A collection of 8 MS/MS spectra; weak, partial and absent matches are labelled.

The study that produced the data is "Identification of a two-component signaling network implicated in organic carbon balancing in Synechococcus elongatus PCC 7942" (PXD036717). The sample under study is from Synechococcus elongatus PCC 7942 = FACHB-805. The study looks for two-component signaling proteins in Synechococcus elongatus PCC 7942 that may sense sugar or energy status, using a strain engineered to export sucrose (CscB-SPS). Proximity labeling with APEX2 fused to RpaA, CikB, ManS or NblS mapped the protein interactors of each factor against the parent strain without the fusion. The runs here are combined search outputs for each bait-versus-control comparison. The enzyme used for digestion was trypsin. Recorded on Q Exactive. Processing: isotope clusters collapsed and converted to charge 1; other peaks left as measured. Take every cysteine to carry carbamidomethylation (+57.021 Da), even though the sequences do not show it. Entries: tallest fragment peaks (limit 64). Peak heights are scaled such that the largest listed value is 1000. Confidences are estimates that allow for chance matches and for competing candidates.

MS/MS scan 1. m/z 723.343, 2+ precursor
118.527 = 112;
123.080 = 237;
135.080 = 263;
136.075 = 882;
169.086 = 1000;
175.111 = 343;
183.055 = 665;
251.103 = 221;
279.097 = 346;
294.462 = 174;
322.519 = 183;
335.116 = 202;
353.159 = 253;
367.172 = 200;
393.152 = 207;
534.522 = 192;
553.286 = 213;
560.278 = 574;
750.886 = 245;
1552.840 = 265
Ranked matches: no confident match
Precursor neutral mass: 1444.671 Da

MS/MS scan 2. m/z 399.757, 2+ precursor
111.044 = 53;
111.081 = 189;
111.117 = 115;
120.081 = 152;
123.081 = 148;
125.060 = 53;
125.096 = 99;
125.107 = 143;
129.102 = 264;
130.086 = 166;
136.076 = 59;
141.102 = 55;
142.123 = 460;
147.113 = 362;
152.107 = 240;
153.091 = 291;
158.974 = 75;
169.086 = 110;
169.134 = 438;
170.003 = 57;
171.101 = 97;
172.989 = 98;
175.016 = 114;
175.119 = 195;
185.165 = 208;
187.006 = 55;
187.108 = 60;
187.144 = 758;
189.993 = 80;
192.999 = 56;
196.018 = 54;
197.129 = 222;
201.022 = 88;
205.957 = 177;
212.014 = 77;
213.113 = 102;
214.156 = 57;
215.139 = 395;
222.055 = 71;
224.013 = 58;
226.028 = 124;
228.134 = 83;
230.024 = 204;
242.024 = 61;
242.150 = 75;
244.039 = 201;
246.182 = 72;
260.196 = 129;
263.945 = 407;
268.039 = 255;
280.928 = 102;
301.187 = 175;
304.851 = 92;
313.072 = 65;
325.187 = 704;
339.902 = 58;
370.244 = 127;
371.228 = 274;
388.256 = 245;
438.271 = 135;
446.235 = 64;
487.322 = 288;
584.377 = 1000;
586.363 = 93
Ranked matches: {"LTPVQLK": "90%"}
PTMs: none; Calculated mass: 797.5011 Da; Intensity explained: 44%; Precursor neutral mass: 797.499 Da
Labelled peaks:
111.044 = 53 [?];
111.081 = 189 [?];
111.117 = 115 [?];
120.081 = 152 [?];
123.081 = 148 [?];
125.060 = 53 [?];
125.096 = 99 [?];
125.107 = 143 [?];
129.102 = 264 [y1-H2O];
130.086 = 166 [y1-NH3];
136.076 = 59 [?];
141.102 = 55 [?];
142.123 = 460 [?];
147.113 = 362 [y1];
152.107 = 240 [?];
153.091 = 291 [?];
158.974 = 75 [?];
169.086 = 110 [?];
169.134 = 438 [?];
170.003 = 57 [?];
171.101 = 97 [?];
172.989 = 98 [?];
175.016 = 114 [?];
175.119 = 195 [?];
185.165 = 208 [?];
187.006 = 55 [?];
187.108 = 60 [?];
187.144 = 758 [a2];
189.993 = 80 [?];
192.999 = 56 [?];
196.018 = 54 [?];
197.129 = 222 [b2-H2O];
201.022 = 88 [?];
205.957 = 177 [?];
212.014 = 77 [?];
213.113 = 102 [?];
214.156 = 57 [?];
215.139 = 395 [b2];
222.055 = 71 [?];
224.013 = 58 [?];
226.028 = 124 [?];
228.134 = 83 [?];
230.024 = 204 [?];
242.024 = 61 [?];
242.150 = 75 [?];
244.039 = 201 [?];
246.182 = 72 [?];
260.196 = 129 [y2];
263.945 = 407 [?];
268.039 = 255 [?];
280.928 = 102 [?];
301.187 = 175 [?];
304.851 = 92 [?];
313.072 = 65 [?];
325.187 = 704 [internal PVQ];
339.902 = 58 [?];
370.244 = 127 [y3-H2O];
371.228 = 274 [y3-NH3];
388.256 = 245 [y3];
438.271 = 135 [internal PVQL];
446.235 = 64 [?];
487.322 = 288 [y4];
584.377 = 1000 [y5];
586.363 = 93 [?]

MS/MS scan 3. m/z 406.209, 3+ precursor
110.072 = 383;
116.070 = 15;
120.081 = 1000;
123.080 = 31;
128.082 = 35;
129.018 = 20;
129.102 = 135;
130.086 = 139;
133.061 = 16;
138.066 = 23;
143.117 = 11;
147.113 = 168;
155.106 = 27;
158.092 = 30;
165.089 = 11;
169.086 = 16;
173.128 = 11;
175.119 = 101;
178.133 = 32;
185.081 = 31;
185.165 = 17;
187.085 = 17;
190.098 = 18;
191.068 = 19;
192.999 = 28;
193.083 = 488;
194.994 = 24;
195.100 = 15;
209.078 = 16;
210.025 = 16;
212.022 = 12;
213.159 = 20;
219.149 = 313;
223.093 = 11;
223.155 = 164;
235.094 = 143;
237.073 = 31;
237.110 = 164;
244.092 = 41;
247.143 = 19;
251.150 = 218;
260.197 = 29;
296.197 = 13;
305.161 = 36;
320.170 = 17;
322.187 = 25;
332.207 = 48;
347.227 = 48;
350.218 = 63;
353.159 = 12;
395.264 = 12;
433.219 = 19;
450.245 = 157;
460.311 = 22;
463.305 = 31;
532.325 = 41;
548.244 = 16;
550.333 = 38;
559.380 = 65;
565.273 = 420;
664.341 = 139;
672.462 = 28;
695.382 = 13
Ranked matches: unassigned
Precursor neutral mass: 1215.605 Da

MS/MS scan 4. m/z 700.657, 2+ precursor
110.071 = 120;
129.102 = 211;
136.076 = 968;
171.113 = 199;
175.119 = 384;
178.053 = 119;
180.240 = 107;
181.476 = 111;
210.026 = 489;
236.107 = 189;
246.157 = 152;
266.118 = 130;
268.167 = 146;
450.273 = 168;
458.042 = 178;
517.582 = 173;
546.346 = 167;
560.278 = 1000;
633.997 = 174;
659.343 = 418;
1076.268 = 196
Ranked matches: unknown
Precursor neutral mass: 1399.299 Da

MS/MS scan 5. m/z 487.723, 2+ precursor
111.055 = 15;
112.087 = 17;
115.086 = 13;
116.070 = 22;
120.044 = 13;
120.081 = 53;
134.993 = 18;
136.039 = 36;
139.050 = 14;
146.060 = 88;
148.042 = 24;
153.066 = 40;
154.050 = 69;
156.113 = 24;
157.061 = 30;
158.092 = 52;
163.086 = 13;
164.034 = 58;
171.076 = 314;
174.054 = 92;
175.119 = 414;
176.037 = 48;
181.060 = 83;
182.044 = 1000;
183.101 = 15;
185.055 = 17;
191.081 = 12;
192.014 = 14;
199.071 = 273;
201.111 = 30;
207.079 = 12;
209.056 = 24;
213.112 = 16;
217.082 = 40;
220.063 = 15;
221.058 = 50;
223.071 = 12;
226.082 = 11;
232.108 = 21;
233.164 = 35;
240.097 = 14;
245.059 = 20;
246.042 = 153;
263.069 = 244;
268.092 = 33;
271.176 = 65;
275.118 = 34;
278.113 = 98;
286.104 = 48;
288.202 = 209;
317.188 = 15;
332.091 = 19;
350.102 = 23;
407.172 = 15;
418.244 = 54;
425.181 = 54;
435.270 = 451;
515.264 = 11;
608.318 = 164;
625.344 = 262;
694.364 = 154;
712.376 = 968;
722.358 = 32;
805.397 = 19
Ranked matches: no peptide assigned
Precursor neutral mass: 973.431 Da

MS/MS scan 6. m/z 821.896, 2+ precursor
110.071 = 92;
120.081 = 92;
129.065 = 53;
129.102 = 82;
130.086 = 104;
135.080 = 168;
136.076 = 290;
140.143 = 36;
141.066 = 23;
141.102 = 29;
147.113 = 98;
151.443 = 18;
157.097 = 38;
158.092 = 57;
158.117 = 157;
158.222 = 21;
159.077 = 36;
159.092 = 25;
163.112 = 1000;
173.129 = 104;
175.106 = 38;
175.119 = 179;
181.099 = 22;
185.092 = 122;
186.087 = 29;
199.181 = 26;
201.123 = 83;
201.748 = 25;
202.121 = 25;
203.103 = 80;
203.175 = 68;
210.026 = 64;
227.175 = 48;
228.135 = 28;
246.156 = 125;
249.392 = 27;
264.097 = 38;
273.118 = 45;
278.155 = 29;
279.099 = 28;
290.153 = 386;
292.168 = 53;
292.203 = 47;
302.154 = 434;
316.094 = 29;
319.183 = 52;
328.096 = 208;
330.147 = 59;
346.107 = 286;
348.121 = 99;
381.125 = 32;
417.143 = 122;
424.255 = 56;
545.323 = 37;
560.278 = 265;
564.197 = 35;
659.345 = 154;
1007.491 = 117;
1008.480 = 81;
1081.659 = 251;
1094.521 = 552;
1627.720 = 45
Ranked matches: unidentified
Precursor neutral mass: 1641.777 Da

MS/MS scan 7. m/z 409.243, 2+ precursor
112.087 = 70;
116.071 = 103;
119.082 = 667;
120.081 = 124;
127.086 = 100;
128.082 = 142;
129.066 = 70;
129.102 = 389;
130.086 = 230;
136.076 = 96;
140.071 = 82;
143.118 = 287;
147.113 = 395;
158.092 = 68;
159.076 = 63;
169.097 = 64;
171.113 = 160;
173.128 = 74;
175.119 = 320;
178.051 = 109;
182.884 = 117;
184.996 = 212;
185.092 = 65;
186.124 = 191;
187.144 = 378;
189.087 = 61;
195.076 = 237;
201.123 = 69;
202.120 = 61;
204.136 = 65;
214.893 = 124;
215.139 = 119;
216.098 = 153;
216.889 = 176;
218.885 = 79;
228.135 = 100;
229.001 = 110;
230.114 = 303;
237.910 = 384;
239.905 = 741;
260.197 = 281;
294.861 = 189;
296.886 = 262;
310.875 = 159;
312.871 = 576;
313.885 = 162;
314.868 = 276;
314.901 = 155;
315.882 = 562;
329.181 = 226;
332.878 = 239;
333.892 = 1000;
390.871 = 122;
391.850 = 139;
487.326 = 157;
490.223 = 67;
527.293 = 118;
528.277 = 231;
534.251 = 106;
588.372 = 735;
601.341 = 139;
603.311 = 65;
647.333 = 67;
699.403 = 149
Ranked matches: {"TQTGGLLK": "65%", "something else": "35%"}
Precursor neutral mass: 816.471 Da
Labelled peaks:
112.087 = 70 [?];
116.071 = 103 [?];
119.082 = 667 [?];
120.081 = 124 [?];
127.086 = 100 [?];
128.082 = 142 [?];
129.066 = 70 [?];
129.102 = 389 [y1-H2O];
130.086 = 230 [y1-NH3];
136.076 = 96 [?];
140.071 = 82 [?];
143.118 = 287 [?];
147.113 = 395 [y1];
158.092 = 68 [?];
159.076 = 63 [?];
169.097 = 64 [?];
171.113 = 160 [?];
173.128 = 74 [?];
175.119 = 320 [?];
178.051 = 109 [?];
182.884 = 117 [?];
184.996 = 212 [?];
185.092 = 65 [?];
186.124 = 191 [?];
187.144 = 378 [?];
189.087 = 61 [?];
195.076 = 237 [?];
201.123 = 69 [?];
202.120 = 61 [a2];
204.136 = 65 [?];
214.893 = 124 [?];
215.139 = 119 [?];
216.098 = 153 [?];
216.889 = 176 [?];
218.885 = 79 [?];
228.135 = 100 [?];
229.001 = 110 [?];
230.114 = 303 [b2];
237.910 = 384 [?];
239.905 = 741 [?];
260.197 = 281 [y2];
294.861 = 189 [?];
296.886 = 262 [?];
310.875 = 159 [?];
312.871 = 576 [?];
313.885 = 162 [?];
314.868 = 276 [?];
314.901 = 155 [?];
315.882 = 562 [?];
329.181 = 226 [?];
332.878 = 239 [?];
333.892 = 1000 [?];
390.871 = 122 [?];
391.850 = 139 [?];
487.326 = 157 [y5];
490.223 = 67 [?];
527.293 = 118 [?];
528.277 = 231 [?];
534.251 = 106 [?];
588.372 = 735 [y6];
601.341 = 139 [?];
603.311 = 65 [?];
647.333 = 67 [?];
699.403 = 149 [y7-NH3]

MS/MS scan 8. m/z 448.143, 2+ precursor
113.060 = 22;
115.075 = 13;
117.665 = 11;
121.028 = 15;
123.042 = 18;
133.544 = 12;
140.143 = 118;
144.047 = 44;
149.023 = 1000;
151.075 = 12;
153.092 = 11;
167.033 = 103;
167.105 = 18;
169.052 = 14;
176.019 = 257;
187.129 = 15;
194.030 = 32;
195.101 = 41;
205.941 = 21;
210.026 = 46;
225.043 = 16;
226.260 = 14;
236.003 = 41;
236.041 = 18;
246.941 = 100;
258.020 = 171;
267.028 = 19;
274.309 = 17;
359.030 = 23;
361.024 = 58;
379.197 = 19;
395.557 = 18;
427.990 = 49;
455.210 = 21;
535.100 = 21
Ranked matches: unknown
Precursor neutral mass: 894.271 Da